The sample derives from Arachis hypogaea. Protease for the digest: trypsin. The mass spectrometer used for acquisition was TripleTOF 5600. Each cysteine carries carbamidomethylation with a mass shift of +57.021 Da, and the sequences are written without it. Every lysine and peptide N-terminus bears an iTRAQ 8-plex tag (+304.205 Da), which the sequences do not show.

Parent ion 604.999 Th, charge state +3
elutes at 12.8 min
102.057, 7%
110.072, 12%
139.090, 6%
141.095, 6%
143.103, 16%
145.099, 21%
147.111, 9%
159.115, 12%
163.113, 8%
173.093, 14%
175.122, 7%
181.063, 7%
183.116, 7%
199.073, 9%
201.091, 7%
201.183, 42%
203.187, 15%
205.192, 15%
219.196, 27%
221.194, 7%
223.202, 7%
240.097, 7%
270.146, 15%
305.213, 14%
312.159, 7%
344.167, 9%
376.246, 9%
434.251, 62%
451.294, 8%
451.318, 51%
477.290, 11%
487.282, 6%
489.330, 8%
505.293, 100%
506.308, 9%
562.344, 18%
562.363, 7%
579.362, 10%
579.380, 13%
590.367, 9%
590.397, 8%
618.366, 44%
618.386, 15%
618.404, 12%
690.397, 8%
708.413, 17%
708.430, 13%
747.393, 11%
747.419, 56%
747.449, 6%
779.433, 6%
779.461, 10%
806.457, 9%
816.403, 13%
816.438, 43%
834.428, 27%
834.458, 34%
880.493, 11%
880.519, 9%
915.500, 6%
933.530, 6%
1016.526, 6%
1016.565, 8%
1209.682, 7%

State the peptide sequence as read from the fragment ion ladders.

For the precursor at m/z 604.999 in charge state 3+, the neutral mass is 1811.975 Da.

For the y series, read from the C-terminus and start from water plus a proton (19.018):
y1 451.318: +432.300 = K(+304.21)
y2 579.380: +128.062 = Q
y3 708.413: +129.033 = E
y4 779.461: +71.048 = A
y5 880.493: +101.032 = T
From the final y ion to the full peptide (MH+): 932.49 = an open gap

b ladder, read from the N-terminal end, beginning with a proton (1.007):
b1 434.251: +433.244 = E with the terminal +304.21
b2 505.293: +71.042 = A
b3 618.386: +113.093 = L/I
b4 747.419: +129.033 = E
b5 834.458: +87.039 = S
b6 933.530: +99.072 = V

With a calculated mass of 1812.009 Da, EALESVTAEQK is the matched peptide. Note that the steps do not separate L from I.

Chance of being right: 0.99
Marked peaks: 145.099 [TA-CO internal], 173.093 [TA internal], 305.213 [whole tag], 434.251 [b1], 451.318 [y1], 477.290 [a2], 487.282 [b2-H2O], 505.293 [b2], 562.344 [y2-NH3], 579.380 [y2], 618.386 [b3], 690.397 [y10++], 708.413 [y3], 747.419 [b4], 779.461 [y4], 806.457 [a5], 816.438 [b5-H2O], 834.458 [b5], 880.493 [y5], 915.500 [b6-H2O], 933.530 [b6], 1016.565 [b7-H2O]